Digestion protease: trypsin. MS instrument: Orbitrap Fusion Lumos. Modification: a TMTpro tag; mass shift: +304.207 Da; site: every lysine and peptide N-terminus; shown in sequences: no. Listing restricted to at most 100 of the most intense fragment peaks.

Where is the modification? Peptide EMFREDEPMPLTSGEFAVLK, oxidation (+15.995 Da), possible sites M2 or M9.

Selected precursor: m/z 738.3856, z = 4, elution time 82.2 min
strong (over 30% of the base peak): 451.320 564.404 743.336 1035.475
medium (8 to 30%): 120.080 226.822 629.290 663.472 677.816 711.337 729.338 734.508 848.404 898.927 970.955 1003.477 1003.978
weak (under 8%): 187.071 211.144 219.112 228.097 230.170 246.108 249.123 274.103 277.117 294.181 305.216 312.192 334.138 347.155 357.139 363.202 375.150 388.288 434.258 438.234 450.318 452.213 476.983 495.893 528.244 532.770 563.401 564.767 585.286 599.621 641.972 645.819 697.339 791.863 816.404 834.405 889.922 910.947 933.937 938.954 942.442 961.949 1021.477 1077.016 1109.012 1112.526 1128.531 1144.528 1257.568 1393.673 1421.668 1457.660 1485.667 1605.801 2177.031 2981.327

So it is M2: EM(ox)FREDEPMPLTSGEFAVLK. When tested against b6++ at 564.767, b7++ at 629.290 and b8++ at 677.816, the placement at M2 holds and the placement at M9 does not.

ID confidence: 0.99
Assigned peaks: b9++ at 743.336, y2 at 564.404, y1 at 451.320, b15++ at 1035.475, y3 at 663.472, b11++ at 848.404, imm F at 120.080, b7++ at 629.290, y4 at 734.508, b12++ at 898.927, b14++ at 970.955, b8++ at 677.816, b6++ at 564.767, b12-H2O++ at 889.922, b16++ at 1109.012, SGE internal at 274.103, PLTSGE internal at 585.286, PLT-H2O internal at 294.181, b10++ at 791.863, PLT internal at 312.192, b13++ at 942.442, b17++ at 1144.528, PL internal at 211.144, FA internal at 219.112, b14-H2O++ at 961.949, GE internal at 187.071, b9 at 1485.667, TSGE internal at 375.150, b13-NH3++ at 933.937, TSG-H2O internal at 228.097, b9-CH4SO at 1421.668, b6 at 1128.531, b1 at 434.258, GEF internal at 334.138, whole tag at 305.216, b7 at 1257.568, EF internal at 277.117, EF-CO internal at 249.123, TSG internal at 246.108